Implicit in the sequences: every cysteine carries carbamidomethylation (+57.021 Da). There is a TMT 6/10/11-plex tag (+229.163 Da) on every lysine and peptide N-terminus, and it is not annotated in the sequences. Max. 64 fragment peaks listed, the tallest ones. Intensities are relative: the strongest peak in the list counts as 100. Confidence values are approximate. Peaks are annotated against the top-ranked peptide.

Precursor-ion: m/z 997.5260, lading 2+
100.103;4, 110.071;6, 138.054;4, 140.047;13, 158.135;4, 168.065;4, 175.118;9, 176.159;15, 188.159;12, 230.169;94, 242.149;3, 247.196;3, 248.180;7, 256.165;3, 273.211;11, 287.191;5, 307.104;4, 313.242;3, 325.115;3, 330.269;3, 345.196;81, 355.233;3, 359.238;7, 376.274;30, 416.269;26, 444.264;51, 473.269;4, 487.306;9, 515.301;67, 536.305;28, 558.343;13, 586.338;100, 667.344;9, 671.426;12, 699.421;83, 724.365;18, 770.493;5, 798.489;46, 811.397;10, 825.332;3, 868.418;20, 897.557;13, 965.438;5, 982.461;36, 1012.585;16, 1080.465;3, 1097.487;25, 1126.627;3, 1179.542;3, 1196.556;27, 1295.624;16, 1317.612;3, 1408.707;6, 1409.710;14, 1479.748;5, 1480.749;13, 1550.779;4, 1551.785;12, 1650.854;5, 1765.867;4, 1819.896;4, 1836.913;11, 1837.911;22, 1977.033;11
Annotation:
whole tag	230.17
internal-VAA	242.15
internal-AAL	256.17
b1	345.20
internal-VAAL	355.23
y1	376.27
a2	416.27
b2	444.26
a3	487.31
b3	515.30
y2	536.31
a4	558.34
b4	586.34
y3	667.34
a5	671.43
b5	699.42
y4	724.37
a6	770.49
b6	798.49
y5	811.40
y6	868.42
b7	897.56
y7-NH3	965.44
y7	982.46
b8	1012.59
y8-NH3	1080.47
y8	1097.49
b9	1126.63
y9	1196.56
y10	1295.62
y11	1408.71
y12	1479.75
y13	1550.78
ID: DVAALVVDNGSGMCK, 0.99
Mods: only the fixed ones
Formula: C78[13C]8H146N20[15N]2O27S2
Share of listed intensity explained: 79%
Observed mass: 1993.037 Da
Order not fixed by the main ion series: none

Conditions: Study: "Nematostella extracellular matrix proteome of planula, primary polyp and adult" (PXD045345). Species: Nematostella vectensis. Recorded for this sample: material: decellularized mesoglea (extracellular matrix). The proteins were cleaved with trypsin. Instrument | Q Exactive.